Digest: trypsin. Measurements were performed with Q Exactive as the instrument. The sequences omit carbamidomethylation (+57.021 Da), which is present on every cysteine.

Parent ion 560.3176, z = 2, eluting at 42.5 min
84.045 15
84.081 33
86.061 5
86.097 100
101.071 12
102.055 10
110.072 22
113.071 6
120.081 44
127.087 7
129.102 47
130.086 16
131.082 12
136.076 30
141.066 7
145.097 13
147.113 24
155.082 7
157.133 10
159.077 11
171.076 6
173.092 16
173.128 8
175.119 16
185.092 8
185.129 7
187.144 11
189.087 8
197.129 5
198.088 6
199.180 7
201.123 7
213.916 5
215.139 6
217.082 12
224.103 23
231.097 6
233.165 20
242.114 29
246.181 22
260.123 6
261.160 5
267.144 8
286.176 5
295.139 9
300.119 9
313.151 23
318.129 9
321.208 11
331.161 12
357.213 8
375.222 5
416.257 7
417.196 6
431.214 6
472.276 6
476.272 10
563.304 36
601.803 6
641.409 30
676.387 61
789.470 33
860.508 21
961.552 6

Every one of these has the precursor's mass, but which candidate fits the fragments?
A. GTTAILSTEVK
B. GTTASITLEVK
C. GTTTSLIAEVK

Candidate A: GTTAILSTEVK. Matched b and y ions stand at 12 for A, 9 for B and 7 for C.

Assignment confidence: almost certain
Fragment annotation:
84.045: imm E-18
84.081: imm K-17
86.097: imm L/I
102.055: imm E
129.102: y1-18
130.086: y1-17
131.082: a2
141.066: b2-18
145.097: int(TA-28)
147.113: y1
155.082: int(TA-18)
157.133: int(AI-28)
159.077: b2
171.076: int(ST-18)
173.092: int(TA)
173.128: int(LS-28)
185.129: int(AI)
189.087: int(ST)
201.123: int(LS)
231.097: int(TE)
242.114: b3-18
246.181: y2
260.123: b3
286.176: int(TAI)
300.119: int(STE-18)
313.151: b4-18
318.129: int(STE)
331.161: b4
357.213: y3-18
375.222: y3
417.196: int(STEV)
431.214: int(LSTE)
472.276: y9-18^2
476.272: y4
563.304: y5
676.387: y6
789.470: y7
860.508: y8
961.552: y9